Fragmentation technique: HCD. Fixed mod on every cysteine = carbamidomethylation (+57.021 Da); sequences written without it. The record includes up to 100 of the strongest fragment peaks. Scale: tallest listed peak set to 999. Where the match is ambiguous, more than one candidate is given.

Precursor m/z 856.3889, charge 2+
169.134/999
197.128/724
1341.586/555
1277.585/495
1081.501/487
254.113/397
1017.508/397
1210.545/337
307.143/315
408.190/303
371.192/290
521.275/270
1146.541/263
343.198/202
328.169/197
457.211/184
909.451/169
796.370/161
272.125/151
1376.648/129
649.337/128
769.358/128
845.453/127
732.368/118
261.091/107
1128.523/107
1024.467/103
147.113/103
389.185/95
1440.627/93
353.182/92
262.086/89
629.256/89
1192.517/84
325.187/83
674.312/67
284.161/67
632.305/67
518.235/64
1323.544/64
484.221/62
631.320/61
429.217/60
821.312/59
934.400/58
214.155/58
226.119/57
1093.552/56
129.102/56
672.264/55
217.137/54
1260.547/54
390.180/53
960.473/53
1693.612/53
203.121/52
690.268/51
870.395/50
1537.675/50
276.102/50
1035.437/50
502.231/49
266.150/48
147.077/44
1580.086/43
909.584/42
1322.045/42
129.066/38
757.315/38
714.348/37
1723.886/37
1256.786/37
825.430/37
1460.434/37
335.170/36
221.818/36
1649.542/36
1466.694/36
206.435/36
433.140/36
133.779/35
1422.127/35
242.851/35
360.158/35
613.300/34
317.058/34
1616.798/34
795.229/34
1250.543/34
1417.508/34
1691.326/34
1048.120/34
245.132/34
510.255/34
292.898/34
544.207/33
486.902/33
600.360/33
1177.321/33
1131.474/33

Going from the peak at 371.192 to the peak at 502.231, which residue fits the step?
The match is methionine (M): gap 131.039, residue mass 131.040.

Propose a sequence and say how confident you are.
SSPVMEGDLM[+15.9949]QLTCK (99%)

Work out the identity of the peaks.
y11 (1341.586) | y11-CH4SO (1277.585) | y9 (1081.501) | b3-H2O (254.113) | y9-CH4SO (1017.508) | y10 (1210.545) | y2 (307.143) | y3 (408.190) | b4 (371.192) | y4 (521.275) | y10-CH4SO (1146.541) | a4 (343.198) | internal PVM (328.169) | internal PVME (457.211) | y7 (909.451) | y6 (796.370) | b3 (272.125) | y12-CH4SO (1376.648) | y5 (649.337) | y13++ (769.358) | y7-CH4SO (845.453) | y6-CH4SO (732.368) | y1 (147.113) | internal LM[+15.9949]Q (389.185) | b4-H2O (353.182) | internal PVMEGD (629.256) | internal SPV (284.161) | y5-NH3 (632.305) | b5-H2O (484.221) | y5-H2O (631.320) | y1-H2O (129.102) | y3-H2O (390.180) | b5 (502.231) | internal SPV-H2O (266.150) | a2 (147.077) | internal MEGD (433.140) | internal VME (360.158)

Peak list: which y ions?
y1, y2, y3, y4, y5, y6, y7, y9, y10, y11 and y13.

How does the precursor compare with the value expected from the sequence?
We calculate m/z 856.3886, so the error is +0.3 ppm.

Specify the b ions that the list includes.
b3, b4 and b5.

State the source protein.
Cell adhesion molecule 2 (CADM2, Q8N3J6), residues 133 to 147.